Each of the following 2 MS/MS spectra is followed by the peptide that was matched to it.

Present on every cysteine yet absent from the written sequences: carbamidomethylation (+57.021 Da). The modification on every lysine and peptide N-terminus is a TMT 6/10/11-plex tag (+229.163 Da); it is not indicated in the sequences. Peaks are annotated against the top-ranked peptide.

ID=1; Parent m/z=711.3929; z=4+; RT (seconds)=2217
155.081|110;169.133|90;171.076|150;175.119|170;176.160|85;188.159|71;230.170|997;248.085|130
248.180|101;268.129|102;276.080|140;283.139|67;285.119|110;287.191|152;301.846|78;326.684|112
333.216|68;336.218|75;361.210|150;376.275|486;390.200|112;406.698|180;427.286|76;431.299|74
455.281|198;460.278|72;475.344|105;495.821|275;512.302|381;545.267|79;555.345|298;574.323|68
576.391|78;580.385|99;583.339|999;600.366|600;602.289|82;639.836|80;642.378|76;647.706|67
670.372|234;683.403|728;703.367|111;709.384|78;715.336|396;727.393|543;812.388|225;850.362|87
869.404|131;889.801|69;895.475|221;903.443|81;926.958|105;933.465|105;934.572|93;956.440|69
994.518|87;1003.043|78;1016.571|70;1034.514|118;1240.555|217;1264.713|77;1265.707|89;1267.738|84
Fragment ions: 376.275 [y(1) +K], 431.299 [y(3)^2 +KQ], 495.821 [y(4)^2 +E], 361.210 [b(1) +M], 460.278 [b(2) +V], 574.323 [b(3) +N], 703.367 [b(4) +E], 903.443 [b(6) +AE], 926.958 [b(12)^2], 333.216 [a(1)], 230.170 [intact tag]
First choice: MVNEAENYKAEDEKQK
Match confidence: 0.90
Modifications: only the fixed ones
Protein match: Heat shock protein 70 (Q2MJK5)
Residues: 517-532

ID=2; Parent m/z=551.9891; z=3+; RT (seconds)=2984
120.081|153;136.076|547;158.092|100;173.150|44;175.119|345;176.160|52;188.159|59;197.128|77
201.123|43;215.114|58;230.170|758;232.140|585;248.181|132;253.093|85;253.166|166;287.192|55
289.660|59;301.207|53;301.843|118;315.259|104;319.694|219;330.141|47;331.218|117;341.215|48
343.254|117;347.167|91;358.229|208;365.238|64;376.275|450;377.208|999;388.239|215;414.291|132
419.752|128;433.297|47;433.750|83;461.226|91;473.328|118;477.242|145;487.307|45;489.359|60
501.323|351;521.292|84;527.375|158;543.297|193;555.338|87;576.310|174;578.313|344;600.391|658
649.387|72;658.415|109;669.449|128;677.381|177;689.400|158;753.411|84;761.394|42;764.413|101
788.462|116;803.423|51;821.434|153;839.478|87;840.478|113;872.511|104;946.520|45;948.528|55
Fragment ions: 175.119 [y(1) +R], 477.242 [y(5)], 576.310 [y(6) +V], 689.400 [y(7) +L], 788.462 [y(8) +V], 677.381 [y(13)^2], 301.207 [b(1) +A], 388.239 [b(2) +S], 501.323 [b(3) +I], 319.694 [b(4)^2 +H], 753.411 [b(5) +D], 377.208 [b(5)^2], 433.750 [b(6)^2 +I], 158.092 [y(1)-NH3], 473.328 [a(3)], 230.170 [intact tag]
First choice: ASIHDIVLVGGSTR
Match confidence: 0.99
Modifications: only the fixed ones
Protein match: Heat shock protein 70 (Q2MJK5)
Residues: 328-341

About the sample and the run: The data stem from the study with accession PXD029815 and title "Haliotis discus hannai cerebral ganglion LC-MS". Organism(s): Haliotis discus hannai. The study asks why abalone movement behaviour differs between day and night. Cerebral ganglia of Haliotis discus hannai were collected at midnight (group D) and noon (group L) and compared by TMT quantitative proteomics; the labelled peptide mix was fractionated into 10 fractions, each run once. Sample conditions: run type: fraction series; material: cerebral ganglion; time of day: 00:00 (group D) and 12:00 (group L) mixed in TMT set. The protein sample was treated with trypsin for digestion. Which instrument and fragmentation? LTQ FT and HCD.